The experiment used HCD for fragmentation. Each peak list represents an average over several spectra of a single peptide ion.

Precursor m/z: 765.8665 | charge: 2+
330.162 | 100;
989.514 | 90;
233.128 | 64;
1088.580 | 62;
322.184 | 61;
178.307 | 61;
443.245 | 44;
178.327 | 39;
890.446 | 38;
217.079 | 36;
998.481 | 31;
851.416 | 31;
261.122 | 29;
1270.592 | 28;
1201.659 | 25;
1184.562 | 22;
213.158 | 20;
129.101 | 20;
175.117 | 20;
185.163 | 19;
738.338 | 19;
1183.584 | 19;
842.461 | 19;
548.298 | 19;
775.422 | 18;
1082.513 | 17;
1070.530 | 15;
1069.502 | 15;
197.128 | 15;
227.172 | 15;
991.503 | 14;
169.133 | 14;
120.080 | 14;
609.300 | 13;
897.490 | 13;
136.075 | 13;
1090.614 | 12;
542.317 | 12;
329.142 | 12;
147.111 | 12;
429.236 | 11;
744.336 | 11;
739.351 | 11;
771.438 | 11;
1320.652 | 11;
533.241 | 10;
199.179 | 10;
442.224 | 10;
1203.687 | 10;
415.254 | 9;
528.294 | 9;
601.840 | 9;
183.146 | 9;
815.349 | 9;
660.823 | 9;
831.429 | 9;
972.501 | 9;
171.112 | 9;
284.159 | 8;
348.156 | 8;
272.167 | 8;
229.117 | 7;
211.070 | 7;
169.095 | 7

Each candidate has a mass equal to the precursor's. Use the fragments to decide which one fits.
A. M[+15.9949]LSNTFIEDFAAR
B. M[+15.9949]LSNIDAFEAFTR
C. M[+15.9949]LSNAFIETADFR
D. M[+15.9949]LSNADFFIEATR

C (M[+15.9949]LSNAFIETADFR). Count the b and y ions that match: 6 for A, 6 for B, 12 for C and 10 for D.

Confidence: almost certain
Fragment matches: 233.128 is a2+ | 322.184 is y2+ | 998.481 is y8+ | 851.416 is y7+ | 261.122 is b2+ | 1270.592 is y11+ | 175.117 is y1+ | 738.338 is y6+ | 1183.584 is y10+ | 1069.502 is y9+ | 197.128 is b2-CH4SO+ | 120.080 is immonium F | 609.300 is y5+ | 739.351 is y6+ isotope | 533.241 is b5+ | 284.159 is b3-CH4SO+ | 348.156 is b3+